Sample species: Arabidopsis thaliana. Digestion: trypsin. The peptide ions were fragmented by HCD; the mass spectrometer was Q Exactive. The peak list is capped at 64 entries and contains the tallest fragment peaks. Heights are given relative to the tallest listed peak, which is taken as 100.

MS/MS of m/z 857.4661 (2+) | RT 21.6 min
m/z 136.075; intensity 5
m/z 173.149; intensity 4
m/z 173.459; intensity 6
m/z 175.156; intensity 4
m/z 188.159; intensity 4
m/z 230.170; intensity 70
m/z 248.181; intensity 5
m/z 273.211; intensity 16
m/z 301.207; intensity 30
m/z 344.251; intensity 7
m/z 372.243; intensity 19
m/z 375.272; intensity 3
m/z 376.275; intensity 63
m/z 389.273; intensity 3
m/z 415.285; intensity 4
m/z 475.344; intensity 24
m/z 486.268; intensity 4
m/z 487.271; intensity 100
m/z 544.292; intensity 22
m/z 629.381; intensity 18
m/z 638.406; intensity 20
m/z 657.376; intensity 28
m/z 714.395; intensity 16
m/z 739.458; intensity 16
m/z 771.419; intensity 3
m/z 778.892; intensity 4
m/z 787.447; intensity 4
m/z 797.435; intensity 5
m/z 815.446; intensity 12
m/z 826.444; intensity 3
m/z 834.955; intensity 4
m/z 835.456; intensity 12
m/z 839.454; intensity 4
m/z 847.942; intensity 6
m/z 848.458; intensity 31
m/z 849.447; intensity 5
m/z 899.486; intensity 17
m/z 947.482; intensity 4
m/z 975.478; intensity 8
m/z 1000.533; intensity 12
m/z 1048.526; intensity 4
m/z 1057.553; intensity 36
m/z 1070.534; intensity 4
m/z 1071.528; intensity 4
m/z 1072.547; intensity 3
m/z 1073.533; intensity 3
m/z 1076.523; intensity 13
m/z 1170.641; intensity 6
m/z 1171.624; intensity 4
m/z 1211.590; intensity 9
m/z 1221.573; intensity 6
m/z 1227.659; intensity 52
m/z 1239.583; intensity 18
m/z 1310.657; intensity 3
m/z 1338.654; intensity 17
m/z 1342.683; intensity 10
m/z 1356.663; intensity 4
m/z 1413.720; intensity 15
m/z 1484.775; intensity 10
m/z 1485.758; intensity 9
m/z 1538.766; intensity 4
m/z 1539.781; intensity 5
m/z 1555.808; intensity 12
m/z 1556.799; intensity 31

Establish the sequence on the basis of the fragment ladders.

Precursor (2+) at m/z 857.4661: neutral mass 1712.918 Da.

y series read C-terminus first; origin at water plus a proton (19.018):
y1 376.275: +357.257 = K(+229.16)
y2 475.344: +99.069 = V
y3 638.406: +163.062 = Y
y4 739.458: +101.052 = T
y5 899.486: +160.028 = C(+57.02)
y6 1000.533: +101.047 = T
y7 1057.553: +57.020 = G
y8 1170.641: +113.088 = L/I
y9 1227.659: +57.018 = G
y10 1342.683: +115.024 = D
y11 1413.720: +71.037 = A
Beyond the last y ion, up to the whole peptide (MH+): 300.20 = A with the terminal +229.16

The b-ion series, read from the N-terminus, with a start of 1.007 (one proton):
b1 301.207: +300.200 = A with the terminal +229.16
b2 372.243: +71.036 = A
b3 487.271: +115.028 = D
b4 544.292: +57.021 = G
b5 657.376: +113.084 = L/I
b6 714.395: +57.019 = G
b7 815.446: +101.051 = T
b8 975.478: +160.032 = C(+57.02)
b9 1076.523: +101.045 = T
b10 1239.583: +163.060 = Y
b11 1338.654: +99.071 = V
Step from the last b ion to MH+ less water: 357.26 = K(+229.16)

The matching sequence is (+229.16)-AADGLGTC(+57.02)TYVK(+229.16), which has a calculated mass of 1712.917 Da. Telling L from I takes more than these masses.

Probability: 0.99
Fragment annotation: {"Y immonium": 136.08, "tag ion": 230.17, "a1": 273.21, "b1": 301.21, "a2": 344.25, "b2": 372.24, "y1": 376.28, "y2": 475.34, "b3": 487.27, "b4": 544.29, "a5": 629.38, "y3": 638.41, "b5": 657.38, "b6": 714.40, "y4": 739.46, "a7": 787.45, "b7-H2O": 797.44, "b7": 815.45, "precursor-H2O(2+)": 848.46, "y5": 899.49, "a8": 947.48, "b8": 975.48, "y6": 1000.53, "a9": 1048.53, "y7": 1057.55, "b9": 1076.52, "y8": 1170.64, "a10": 1211.59, "b10-H2O": 1221.57, "y9": 1227.66, "b10": 1239.58, "a11": 1310.66, "b11": 1338.65, "y10": 1342.68, "y11": 1413.72}